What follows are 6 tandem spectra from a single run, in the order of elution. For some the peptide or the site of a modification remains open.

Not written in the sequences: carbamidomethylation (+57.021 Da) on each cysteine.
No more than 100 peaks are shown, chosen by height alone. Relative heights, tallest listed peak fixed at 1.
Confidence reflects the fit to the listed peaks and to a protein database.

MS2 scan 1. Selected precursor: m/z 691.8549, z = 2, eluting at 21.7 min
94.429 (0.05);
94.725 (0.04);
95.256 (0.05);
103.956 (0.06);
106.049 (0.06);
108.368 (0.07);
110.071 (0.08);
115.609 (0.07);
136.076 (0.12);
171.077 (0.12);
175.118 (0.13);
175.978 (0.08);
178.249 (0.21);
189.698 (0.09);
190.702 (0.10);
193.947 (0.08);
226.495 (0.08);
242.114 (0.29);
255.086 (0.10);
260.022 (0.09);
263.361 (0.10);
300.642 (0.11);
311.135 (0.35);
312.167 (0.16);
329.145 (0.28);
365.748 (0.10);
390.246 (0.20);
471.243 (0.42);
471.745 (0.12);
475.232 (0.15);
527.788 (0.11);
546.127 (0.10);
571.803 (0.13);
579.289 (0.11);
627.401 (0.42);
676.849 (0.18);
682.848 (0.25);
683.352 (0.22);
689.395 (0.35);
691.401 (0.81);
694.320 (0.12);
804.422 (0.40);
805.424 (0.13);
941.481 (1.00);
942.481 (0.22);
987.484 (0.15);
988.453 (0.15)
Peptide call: (+26)-SGASIHDAIDSKR 0.85
Error: +0.2 ppm
Bonds covered: 8 of 12
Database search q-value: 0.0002
Species: Prevotella intermedia
Peak labels:
H immonium: 110.071
b2+: 171.077
y1+: 175.118
b3+: 242.114
b4-H2O+: 311.135
b4+: 329.145
y3+: 390.246
y8++: 471.243
y8++ iso1: 471.745
y9++: 527.788
b6+: 579.289
prec-H2O++: 682.848
prec-H2O++ iso1: 683.352
y6+: 689.395
b7+: 694.320
y7+: 804.422
y7+ iso1: 805.424
y8+: 941.481
y8+ iso1: 942.481

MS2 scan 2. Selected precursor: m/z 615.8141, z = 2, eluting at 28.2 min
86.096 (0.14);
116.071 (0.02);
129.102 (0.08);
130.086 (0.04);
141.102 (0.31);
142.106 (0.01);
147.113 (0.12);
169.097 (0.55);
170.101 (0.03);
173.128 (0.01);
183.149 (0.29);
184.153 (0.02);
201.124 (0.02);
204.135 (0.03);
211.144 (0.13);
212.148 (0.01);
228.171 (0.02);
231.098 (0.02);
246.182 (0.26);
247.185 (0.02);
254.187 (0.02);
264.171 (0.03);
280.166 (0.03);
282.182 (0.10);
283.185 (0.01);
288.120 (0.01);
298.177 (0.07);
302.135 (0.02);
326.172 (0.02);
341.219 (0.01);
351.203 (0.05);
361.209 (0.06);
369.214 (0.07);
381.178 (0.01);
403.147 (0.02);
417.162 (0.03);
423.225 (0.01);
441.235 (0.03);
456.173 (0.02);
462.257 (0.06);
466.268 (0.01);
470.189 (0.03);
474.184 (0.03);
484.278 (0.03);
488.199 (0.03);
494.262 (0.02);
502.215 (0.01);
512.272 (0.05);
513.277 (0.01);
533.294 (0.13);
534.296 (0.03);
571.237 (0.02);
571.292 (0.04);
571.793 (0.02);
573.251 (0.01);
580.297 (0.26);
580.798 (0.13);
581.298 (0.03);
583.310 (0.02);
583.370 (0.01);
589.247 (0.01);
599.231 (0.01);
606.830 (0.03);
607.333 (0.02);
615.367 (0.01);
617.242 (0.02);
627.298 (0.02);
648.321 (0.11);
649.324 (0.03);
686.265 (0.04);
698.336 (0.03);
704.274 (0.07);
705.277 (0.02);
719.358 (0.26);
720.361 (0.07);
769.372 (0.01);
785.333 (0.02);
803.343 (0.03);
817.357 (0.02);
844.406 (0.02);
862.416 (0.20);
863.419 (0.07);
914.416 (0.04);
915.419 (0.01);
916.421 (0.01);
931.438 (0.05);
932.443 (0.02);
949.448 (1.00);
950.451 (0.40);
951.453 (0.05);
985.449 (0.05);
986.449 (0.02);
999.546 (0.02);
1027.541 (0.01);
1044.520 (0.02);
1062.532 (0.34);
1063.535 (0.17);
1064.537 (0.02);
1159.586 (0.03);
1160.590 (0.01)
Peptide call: APISE(me)ADATDVK 0.90
Error: -0.2 ppm
Bonds covered: 11 of 11
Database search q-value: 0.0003
Peak labels:
L/I immonium: 86.096
y1-H2O+: 129.102
y1-NH3+: 130.086
a2+: 141.102
a2+ iso1: 142.106
y1+: 147.113
b2+: 169.097
b2+ iso1: 170.101
internal-IS-CO: 173.128
internal-PI-CO: 183.149
internal-PI-CO iso1: 184.153
internal-IS: 201.124
internal-PI: 211.144
internal-PI iso1: 212.148
y2-H2O+: 228.171
internal-SE(me): 231.098
y2+: 246.182
y2+ iso1: 247.185
a3+: 254.187
b3-H2O+: 264.171
internal-PIS-H2O: 280.166
b3+: 282.182
b3+ iso1: 283.185
internal-DAT: 288.120
internal-PIS: 298.177
internal-SE(me)A: 302.135
a4+: 341.219
b4-H2O+: 351.203
y3+: 361.209
b4+: 369.214
internal-DATD: 403.147
internal-SE(me)AD: 417.162
internal-PISE(me): 441.235
y4+: 462.257
a5+: 484.278
b5-H2O+: 494.262
b5+: 512.272
b5+ iso1: 513.277
y5+: 533.294
y5+ iso1: 534.296
y11-H2O++: 571.292
y11-H2O++ iso1: 571.793
y11++: 580.297
y11++ iso1: 580.798
y11++ iso2: 581.298
b6+: 583.310
internal-PISE(me)AD: 627.298
y6+: 648.321
y6+ iso1: 649.324
b7+: 698.336
y7+: 719.358
y7+ iso1: 720.361
b8+: 769.372
y8-H2O+: 844.406
y8+: 862.416
y8+ iso1: 863.419
y9-H2O+: 931.438
y9-H2O+ iso1: 932.443
y9+: 949.448
y9+ iso1: 950.451
y9+ iso2: 951.453
b10+: 985.449
b10+ iso1: 986.449
y10-H2O+: 1044.520
y10+: 1062.532
y10+ iso1: 1063.535
y10+ iso2: 1064.537
y11+: 1159.586
y11+ iso1: 1160.590

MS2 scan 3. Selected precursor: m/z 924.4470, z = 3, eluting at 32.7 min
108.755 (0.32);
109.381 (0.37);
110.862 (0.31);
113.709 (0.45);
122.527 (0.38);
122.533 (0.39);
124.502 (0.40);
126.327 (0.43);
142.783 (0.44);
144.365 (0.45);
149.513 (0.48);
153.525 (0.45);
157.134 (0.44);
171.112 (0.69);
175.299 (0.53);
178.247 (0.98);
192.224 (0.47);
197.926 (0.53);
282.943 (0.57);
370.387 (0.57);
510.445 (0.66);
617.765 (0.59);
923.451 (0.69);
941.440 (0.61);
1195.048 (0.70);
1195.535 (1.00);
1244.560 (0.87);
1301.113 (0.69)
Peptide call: INIDDNFNELAM(ox)KGNMNYYLPHK selected as M+1 0.20; else INIDDNFNELAMKGNM(ox)NYYLPHK selected as M+1 0.10
Peak labels (top candidate):
b20++: 1195.535

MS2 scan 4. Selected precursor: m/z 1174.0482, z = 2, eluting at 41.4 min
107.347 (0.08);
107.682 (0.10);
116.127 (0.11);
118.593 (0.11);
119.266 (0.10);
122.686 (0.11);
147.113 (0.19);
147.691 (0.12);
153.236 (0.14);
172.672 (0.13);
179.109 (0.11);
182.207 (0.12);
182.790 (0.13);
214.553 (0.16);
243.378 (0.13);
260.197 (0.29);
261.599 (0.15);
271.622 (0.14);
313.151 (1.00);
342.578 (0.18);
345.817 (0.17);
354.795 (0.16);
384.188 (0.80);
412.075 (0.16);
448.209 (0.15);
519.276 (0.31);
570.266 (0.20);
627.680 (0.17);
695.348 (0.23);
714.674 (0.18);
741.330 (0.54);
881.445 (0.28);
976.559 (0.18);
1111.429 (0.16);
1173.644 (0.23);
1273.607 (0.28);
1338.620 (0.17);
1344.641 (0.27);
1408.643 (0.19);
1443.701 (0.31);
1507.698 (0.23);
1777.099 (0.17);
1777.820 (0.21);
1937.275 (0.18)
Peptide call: (+26)-TGQAWNGVVAGNNDASLM(ox)GSDIK 0.40
Peak labels:
y1+: 147.113
y2+: 260.197
b3+: 313.151
b4+: 384.188
y5+: 519.276
b5+: 570.266
b7+: 741.330
y13-CH4SO+: 1273.607
y14-CH4SO+: 1344.641
y14+: 1408.643
y15-CH4SO+: 1443.701
y15+: 1507.698
y18+: 1777.820

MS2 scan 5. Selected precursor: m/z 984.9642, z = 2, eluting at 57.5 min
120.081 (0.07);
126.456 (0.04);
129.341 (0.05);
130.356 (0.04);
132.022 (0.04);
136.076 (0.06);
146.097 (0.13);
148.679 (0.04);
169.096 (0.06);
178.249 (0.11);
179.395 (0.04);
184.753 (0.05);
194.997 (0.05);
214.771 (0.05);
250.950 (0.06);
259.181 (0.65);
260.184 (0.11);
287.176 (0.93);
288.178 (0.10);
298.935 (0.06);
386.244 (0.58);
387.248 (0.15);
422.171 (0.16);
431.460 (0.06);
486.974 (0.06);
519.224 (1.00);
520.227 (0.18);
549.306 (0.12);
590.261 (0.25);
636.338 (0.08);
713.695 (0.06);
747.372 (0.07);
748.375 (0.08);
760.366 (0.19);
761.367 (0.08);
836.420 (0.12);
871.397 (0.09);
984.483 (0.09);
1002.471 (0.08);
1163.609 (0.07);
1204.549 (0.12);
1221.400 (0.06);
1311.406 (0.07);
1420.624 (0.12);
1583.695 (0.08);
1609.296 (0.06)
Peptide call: (+26)-LFVYSEAMNQGLAPCDK 0.90
Error: +0.9 ppm
Bonds covered: 11 of 16
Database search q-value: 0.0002
Peak labels:
F immonium: 120.081
Y immonium: 136.076
internal-AP: 169.096
a2+: 259.181
a2+ iso1: 260.184
b2+: 287.176
b2+ iso1: 288.178
b3+: 386.244
b3+ iso1: 387.248
y3+: 422.171
y4+: 519.224
y4+ iso1: 520.227
b4+: 549.306
y5+: 590.261
b5+: 636.338
b6-H2O+: 747.372
y7+: 760.366
y7+ iso1: 761.367
b7+: 836.420
y8-NH3+: 871.397
y9+: 1002.471
y11+: 1204.549
y13+: 1420.624
y14+: 1583.695

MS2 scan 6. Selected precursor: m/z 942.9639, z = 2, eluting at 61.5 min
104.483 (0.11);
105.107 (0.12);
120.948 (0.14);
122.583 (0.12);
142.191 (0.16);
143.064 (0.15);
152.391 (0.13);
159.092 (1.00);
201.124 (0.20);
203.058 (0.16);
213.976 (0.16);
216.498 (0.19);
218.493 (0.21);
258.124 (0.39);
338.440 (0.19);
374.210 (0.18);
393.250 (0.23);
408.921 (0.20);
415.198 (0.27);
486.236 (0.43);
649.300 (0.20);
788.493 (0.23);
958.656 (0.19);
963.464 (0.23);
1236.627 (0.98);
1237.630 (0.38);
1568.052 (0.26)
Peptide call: N(deam)LWAYPLYGSYYFVK 0.75
Peak labels:
W immonium: 159.092
a2+: 201.124
internal-WA: 258.124
internal-YPL: 374.210
y3+: 393.250
b3+: 415.198
b4+: 486.236
b5+: 649.300
y10+: 1236.627
y10+ iso1: 1237.630

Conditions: The sample was sourced from Prevotella intermedia ATCC 25611 = DSM 20706. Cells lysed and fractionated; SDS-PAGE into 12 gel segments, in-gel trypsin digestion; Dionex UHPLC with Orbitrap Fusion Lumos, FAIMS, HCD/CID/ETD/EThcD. Recorded for this sample: strain: ATCC 25611. Proteolytic enzyme: trypsin. Spectra were acquired on Orbitrap Fusion Lumos.